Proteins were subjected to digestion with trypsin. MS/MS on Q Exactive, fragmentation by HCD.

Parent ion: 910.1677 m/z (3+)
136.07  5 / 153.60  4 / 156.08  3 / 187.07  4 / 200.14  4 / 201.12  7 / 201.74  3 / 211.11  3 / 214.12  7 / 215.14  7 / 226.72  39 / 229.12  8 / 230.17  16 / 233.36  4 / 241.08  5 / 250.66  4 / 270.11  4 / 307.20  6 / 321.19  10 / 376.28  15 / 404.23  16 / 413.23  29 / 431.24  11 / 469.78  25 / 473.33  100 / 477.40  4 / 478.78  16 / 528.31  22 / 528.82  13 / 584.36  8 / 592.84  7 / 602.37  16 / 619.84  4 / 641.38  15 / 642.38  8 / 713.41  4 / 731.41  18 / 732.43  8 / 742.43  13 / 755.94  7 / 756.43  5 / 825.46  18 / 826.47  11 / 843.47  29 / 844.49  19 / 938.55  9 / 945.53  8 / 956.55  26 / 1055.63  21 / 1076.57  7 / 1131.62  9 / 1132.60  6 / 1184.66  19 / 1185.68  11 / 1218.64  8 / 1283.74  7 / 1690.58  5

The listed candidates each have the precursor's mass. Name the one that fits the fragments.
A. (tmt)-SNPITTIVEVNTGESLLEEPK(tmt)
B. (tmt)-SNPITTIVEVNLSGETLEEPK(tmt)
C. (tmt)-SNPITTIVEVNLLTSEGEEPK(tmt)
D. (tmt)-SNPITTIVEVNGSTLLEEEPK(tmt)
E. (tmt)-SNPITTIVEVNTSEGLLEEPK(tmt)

Chosen: B ((tmt)-SNPITTIVEVNLSGETLEEPK(tmt)). For the b and y ions, the match counts are 14 for A, 17 for B, 14 for C, 13 for D and 14 for E.

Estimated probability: 99%
Peak assignments:
| m/z | ion |
|---|---|
| 376.28 | y1 |
| 473.33 | y2 |
| 602.37 | y3 |
| 731.41 | y4 |
| 844.49 | y5 |
| 945.53 | y6 |
| 1131.62 | y8 |
| 1218.64 | y9 |
| 431.24 | b2 |
| 528.31 | b3 |
| 641.38 | b4 |
| 742.43 | b5 |
| 843.47 | b6 |
| 956.55 | b7 |
| 1055.63 | b8 |
| 1184.66 | b9 |
| 1283.74 | b10 |
| 584.36 | y3-H2O |
| 713.41 | y4-H2O |
| 413.23 | b2-H2O |
| 825.46 | b6-H2O |
| 938.55 | b7-H2O |
| 187.07 | int(GE) |
| 201.12 | int(LS) |
| 211.11 | int(VE-H2O) |
| 214.12 | int(VN) |
| 215.14 | int(IT) |
| 229.12 | int(VE) |
| 230.17 | intact tag |
| 642.38 | b4 M+1 |
| 1185.68 | b9 M+1 |